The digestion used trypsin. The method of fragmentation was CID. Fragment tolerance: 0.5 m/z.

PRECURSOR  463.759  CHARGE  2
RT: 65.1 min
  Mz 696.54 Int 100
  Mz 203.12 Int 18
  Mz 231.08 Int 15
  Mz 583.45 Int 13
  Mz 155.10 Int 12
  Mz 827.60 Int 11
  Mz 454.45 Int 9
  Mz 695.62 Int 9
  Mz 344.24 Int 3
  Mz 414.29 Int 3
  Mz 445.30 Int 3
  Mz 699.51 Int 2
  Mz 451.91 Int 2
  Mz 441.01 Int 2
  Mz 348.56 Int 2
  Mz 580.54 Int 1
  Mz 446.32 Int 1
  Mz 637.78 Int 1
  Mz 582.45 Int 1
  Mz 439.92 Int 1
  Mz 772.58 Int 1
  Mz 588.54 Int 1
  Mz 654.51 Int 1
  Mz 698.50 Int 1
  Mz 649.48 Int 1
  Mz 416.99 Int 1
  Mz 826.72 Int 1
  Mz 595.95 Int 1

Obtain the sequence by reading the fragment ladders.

The precursor appears at m/z 463.759 with charge 2+; its neutral mass is 925.503 Da.

The y-ion series, read from the C-terminus, with a start of 19.018 (water plus a proton):
y ion 155.10: +136.08 = unidentified residues
y ion 454.45: +299.35 = a gap that may be L/I + W (this step gives no order)
y ion 583.45: +129.00 = E
y ion 696.54: +113.09 = L/I
y ion 827.60: +131.06 = M
What remains between the final y ion and the whole peptide (MH+)? 98.91 = V

From a start of one proton (1.007), the b ions read from the N-terminal end:
b2 231.08: +230.07 = a gap that may be D + D, or E + T, or M + V (this step gives no order)
b3 344.24: +113.16 = L/I

Combined: VMLE<gap 299.35><gap 136.08>. These steps give only the mass of each gap. Any L could be I.

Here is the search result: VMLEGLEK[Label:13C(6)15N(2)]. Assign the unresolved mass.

299.35 = GLE (calculated 299.148)
136.08 = K[Label:13C(6)15N(2)] (calculated 136.109)
Calculated mass 925.503 Da; observed 925.503 Da.

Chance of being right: 0.99
Peak assignments: 155.10: y1; 203.12: a2; 231.08: b2; 344.24: b3; 414.29: y7 2+; 445.30: a4; 454.45: y4; 583.45: y5; 696.54: y6; 827.60: y7